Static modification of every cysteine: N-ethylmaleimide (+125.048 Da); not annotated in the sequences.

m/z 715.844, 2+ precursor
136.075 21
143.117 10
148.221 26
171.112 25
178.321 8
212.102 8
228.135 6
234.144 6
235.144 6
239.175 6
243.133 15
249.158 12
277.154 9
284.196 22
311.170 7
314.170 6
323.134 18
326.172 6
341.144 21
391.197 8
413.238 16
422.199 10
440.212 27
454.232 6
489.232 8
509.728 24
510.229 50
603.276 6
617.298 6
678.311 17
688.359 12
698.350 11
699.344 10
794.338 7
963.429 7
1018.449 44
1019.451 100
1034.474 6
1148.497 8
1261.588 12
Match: VALEPQDPSEMSK, probability 90%
Intensity explained: 30%
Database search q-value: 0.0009
Observed mass: 1429.673 Da
Residues the ladder does not order: V1-A2, P5-D7, P8-M11, S12-K13
Fragment ions: 234.144 is y2; 678.311 is y6; 1018.449 is y9; 509.728 is y9^2; 171.112 is b2; 284.196 is b3; 413.238 is b4; 143.117 is a2; 314.170 is int ALE; 341.144 is int PQD

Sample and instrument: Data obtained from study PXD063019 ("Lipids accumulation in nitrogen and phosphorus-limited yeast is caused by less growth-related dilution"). The study's record names Yarrowia lipolytica and Rhodotorula toruloides. Sample conditions: strain: IFO0880; material: cells; method: label-free data-dependent acquisition, Orbitrap Fusion Lumos. Peptides were generated by digestion with trypsin. The technique used to fragment the peptides was HCD.